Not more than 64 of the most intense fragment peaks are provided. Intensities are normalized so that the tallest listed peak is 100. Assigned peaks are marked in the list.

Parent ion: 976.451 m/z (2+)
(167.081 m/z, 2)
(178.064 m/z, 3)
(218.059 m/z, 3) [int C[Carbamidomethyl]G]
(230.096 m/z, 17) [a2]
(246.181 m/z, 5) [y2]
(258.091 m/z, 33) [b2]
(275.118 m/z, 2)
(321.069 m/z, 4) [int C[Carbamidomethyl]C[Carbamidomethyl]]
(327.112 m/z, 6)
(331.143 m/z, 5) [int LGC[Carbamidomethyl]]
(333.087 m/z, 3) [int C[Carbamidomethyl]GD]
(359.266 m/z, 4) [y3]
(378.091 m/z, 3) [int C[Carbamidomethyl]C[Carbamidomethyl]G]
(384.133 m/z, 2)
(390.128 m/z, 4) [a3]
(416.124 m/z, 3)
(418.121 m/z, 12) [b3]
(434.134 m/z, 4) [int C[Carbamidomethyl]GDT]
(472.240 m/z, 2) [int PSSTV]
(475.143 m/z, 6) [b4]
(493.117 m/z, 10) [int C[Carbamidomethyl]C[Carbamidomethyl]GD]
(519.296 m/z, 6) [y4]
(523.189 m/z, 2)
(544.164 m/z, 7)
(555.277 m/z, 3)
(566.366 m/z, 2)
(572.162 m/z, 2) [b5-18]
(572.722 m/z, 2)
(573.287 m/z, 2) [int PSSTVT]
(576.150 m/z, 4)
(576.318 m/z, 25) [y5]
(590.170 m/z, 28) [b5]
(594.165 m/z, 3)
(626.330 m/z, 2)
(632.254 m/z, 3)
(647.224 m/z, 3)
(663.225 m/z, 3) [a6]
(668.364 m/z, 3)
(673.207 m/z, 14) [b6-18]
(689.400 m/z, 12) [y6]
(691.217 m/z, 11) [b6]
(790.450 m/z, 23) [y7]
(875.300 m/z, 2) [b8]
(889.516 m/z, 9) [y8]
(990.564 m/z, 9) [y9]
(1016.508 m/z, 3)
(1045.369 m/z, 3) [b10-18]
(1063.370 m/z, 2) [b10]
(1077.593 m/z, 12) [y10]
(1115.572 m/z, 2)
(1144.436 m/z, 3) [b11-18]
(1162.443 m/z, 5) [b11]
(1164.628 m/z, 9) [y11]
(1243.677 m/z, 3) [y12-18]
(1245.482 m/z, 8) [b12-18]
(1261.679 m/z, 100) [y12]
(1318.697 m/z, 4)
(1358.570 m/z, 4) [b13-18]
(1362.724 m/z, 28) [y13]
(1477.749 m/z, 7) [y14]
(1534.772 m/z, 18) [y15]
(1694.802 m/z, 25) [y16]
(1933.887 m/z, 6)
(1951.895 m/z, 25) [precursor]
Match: PC[Carbamidomethyl]C[Carbamidomethyl]GDTPSSTVTLGC[Carbamidomethyl]LVK
ID confidence: 0.99
Other contenders: none close
PTMs: carbamidomethylation on C2, carbamidomethylation on C3 and carbamidomethylation on C15; Formula: C79H134N22O29S3; Calculated monoisotopic mass: 1950.8849 Da; Bond coverage: 15 of 17; Neutral mass: 1950.887 Da; Order taken from the database: P1-C2, V17-K18

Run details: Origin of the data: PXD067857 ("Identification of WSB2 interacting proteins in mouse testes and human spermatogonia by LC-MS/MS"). Organisms in this study: Homo sapiens and Mus musculus. Experimental condition: material: spermatogonia cell line lysate; treatment: anti-WSB2 pull-down. The digestion used trypsin. Mass spectrometer: Orbitrap Fusion Lumos. Multiply charged fragments may be listed at their singly charged m/z, since the data were charge-deconvoluted.